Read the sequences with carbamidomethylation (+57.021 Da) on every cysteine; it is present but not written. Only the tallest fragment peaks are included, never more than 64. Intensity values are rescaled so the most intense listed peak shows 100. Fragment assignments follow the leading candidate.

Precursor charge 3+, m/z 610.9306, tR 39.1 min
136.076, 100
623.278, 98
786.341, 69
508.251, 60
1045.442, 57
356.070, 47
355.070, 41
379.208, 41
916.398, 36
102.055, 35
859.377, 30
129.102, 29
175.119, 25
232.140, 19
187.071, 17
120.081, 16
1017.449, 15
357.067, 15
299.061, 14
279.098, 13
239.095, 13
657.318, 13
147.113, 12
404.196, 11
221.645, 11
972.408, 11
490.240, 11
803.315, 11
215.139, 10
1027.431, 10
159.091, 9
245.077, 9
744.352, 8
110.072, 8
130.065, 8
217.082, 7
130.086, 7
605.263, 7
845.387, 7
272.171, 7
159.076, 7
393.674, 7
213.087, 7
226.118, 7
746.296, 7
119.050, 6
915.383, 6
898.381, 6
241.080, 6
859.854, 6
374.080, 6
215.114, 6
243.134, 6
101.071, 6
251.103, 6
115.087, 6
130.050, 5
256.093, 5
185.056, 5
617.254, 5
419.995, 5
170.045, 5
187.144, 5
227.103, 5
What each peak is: immonium Y = 136.076 | y5 = 623.278 | y6 = 786.341 | y4 = 508.251 | b9 = 1045.442 | y3 = 379.208 | b8 = 916.398 | immonium E = 102.055 | b7 = 859.377 | y1 = 175.119 | y2 = 232.140 | int GE = 187.071 | immonium F = 120.081 | a9 = 1017.449 | int YD = 279.098 | b5 = 657.318 | y8 = 972.408 | y4-H2O = 490.240 | a2 = 215.139 | b9-H2O = 1027.431 | int DE = 245.077 | b6 = 744.352 | int ES = 217.082 | int GE-CO = 159.076 | y6++ = 393.674 | y7 = 915.383 | b8-H2O = 898.381 | y2-NH3 = 215.114 | b2 = 243.134 | int YD-CO = 251.103
ID: IEREESDGEYDEFGR (prob. 99%)
Modifications: none
Formula: C76H111N21O32
Monoisotopic mass: 1829.7704 Da
Bond coverage: 11 of 14
Protein: Zinc finger Ran-binding domain-containing protein 2 (ZRANB2, O95218)
Protein's organism: Homo sapiens
Observed mass: 1829.770 Da
Order not fixed by the main ion series: I1-E2, R3-E5

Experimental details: Taxonomy: Homo sapiens. Recorded for this sample: material: bladder tissue; method: LC-MS/MS, Q Exactive HF. The method of fragmentation was HCD.